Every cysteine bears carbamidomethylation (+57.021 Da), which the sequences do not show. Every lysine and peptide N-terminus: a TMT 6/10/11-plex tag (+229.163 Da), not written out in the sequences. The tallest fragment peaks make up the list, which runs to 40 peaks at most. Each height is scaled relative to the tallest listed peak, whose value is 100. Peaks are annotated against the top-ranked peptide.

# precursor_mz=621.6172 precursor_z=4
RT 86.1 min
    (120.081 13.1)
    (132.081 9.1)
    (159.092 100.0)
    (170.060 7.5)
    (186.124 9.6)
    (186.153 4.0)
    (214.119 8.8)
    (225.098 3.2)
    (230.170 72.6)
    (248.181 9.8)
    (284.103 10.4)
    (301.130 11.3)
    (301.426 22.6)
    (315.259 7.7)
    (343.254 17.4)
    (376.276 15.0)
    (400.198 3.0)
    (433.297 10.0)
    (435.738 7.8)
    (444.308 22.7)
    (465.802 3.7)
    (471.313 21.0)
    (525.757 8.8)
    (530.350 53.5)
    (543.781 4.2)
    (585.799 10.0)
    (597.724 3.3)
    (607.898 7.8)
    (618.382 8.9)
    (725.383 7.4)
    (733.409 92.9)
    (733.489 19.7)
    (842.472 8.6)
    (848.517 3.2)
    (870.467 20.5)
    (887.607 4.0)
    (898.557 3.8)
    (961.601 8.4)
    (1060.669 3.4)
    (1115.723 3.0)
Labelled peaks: y1 +K at 376.276, y2 +G at 433.297, y3 +P at 530.350, y4 +K at 887.607, y4++ at 444.308, y6 +LD at 1115.723, y7++ +V at 607.898, b1 +L at 343.254, b2 +Q at 471.313, b3 +F at 618.382, b4 +D at 733.409, b5 +H at 870.467, b5++ at 435.738, b7++ +WN at 585.799, a1 at 315.259, a5 at 842.472, int(NV-CO) at 186.124, int(NV) at 214.119, int(WN) at 301.130, int(WNV) at 400.198, immonium F at 120.081, immonium W at 159.092, intact tag at 230.170
Possible sequences:
#1 LQFDHWNVVLDKPGK (0.99)
Modifications: only the fixed ones
Formula: C108[13C]12H186N25[15N]3O28
Calculated monoisotopic mass: 2482.4305 Da
Species: Mus musculus
Residues the ladder does not order: W6-N7, L10-D11

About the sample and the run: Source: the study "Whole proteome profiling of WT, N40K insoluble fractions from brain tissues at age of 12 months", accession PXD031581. The origin of the sample is Mus musculus. Insoluble proteome of hippocampus from 12-month-old wild-type and N40K transgenic mice (splicing-related Alzheimer's disease model) was profiled to find protein changes in insoluble fractions. Samples were TMT-multiplexed and fractionated by basic pH reverse-phase chromatography before LC-MS/MS. Recorded for this sample: run type: fraction series; material: hippocampus; time: 12 months of age; extract: RIPA-insoluble fraction (8 M urea, 2% SDS); tmt mix: wild type and N40K transgenic; fraction: 33. The digesting enzyme was trypsin. MS/MS on Q Exactive HF, fragmentation by HCD.